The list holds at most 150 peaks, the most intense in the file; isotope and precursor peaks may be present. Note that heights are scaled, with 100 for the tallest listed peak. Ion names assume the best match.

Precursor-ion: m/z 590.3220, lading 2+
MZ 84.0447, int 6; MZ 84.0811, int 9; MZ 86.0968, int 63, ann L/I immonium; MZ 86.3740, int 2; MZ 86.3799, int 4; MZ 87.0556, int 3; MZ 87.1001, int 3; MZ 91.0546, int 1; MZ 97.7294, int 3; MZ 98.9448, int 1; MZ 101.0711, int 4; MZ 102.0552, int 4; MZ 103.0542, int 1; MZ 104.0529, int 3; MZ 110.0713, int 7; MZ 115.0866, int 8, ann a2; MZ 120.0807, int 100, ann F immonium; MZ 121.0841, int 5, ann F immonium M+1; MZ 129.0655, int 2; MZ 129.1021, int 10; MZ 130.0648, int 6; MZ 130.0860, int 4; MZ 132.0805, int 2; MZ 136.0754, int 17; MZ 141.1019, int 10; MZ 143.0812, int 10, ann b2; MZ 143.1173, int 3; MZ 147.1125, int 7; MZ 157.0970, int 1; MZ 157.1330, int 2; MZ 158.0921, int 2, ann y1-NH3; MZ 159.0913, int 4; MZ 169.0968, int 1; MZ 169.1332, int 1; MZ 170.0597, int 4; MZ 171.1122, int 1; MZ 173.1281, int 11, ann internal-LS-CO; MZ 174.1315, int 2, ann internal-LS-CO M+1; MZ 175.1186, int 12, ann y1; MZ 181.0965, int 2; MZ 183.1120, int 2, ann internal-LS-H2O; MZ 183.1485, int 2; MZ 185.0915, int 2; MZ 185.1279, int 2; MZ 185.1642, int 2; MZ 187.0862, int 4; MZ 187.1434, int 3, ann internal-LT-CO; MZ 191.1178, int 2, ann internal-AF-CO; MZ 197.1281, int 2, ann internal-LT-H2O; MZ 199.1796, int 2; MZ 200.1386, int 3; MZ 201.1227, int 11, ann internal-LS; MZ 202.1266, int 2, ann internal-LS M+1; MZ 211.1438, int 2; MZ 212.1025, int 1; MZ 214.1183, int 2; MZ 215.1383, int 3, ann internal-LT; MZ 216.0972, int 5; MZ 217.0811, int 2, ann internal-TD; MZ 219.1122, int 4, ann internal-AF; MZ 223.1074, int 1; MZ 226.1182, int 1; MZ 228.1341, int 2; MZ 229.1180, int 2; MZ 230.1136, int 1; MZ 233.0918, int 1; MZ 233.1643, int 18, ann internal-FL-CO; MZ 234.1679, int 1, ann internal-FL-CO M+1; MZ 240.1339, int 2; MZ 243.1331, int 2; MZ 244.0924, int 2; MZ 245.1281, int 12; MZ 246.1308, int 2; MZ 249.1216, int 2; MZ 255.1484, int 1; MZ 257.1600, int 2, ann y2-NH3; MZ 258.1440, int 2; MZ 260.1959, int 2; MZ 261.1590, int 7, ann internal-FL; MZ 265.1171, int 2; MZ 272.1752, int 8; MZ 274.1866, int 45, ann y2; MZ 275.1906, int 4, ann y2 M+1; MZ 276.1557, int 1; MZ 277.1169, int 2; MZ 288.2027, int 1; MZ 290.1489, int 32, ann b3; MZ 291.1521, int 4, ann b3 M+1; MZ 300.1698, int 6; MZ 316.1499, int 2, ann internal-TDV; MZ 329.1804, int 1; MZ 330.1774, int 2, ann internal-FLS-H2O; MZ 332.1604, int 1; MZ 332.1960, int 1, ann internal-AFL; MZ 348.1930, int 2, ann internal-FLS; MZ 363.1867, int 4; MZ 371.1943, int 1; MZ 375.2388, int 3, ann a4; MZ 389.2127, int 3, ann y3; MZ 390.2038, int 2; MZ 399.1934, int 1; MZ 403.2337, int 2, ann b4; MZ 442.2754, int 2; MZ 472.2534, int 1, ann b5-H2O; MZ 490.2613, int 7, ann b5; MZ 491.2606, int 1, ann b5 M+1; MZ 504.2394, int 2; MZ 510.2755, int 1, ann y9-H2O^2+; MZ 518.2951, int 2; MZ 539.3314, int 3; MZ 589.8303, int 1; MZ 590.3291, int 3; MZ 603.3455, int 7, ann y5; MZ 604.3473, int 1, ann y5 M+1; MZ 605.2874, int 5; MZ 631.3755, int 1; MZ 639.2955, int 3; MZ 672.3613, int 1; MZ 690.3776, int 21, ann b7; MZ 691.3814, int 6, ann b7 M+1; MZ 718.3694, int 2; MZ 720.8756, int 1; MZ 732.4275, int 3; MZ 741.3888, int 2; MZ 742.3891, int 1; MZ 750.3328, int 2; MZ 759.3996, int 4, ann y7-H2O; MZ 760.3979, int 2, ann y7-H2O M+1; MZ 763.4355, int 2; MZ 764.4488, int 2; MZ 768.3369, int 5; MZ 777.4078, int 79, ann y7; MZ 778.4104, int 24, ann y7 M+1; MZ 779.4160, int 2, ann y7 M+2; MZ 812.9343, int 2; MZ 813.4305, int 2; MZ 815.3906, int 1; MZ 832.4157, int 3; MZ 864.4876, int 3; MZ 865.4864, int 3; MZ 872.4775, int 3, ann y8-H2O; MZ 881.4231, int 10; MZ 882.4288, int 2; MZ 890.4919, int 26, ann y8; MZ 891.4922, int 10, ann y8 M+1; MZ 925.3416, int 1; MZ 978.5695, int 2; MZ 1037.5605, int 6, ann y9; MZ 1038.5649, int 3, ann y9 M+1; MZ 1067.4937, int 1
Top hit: AAFLSSLTDVR
Chance of being right: 99%
Modified residues: none
Formula: C52H86N14O17
Matched intensity: 66%
Cleavages seen: 9 of 10
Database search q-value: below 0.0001
Protein match: Vacuolar protein sorting-associated protein 51 homolog (Vps51, Q3UVL4)
Location: 416-426
Protein's organism: Mus musculus
Residues the ladder does not order: none

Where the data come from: Source species: Mus musculus. The sample: material: whole brain; genotype: microglia-specific Grb2 knockout (Cx3cr1-Cre Grb2 fl/fl); health: hydrocephalus. Proteolysis was carried out with trypsin. Mass spectrometer Q Exactive Plus, fragmentation HCD.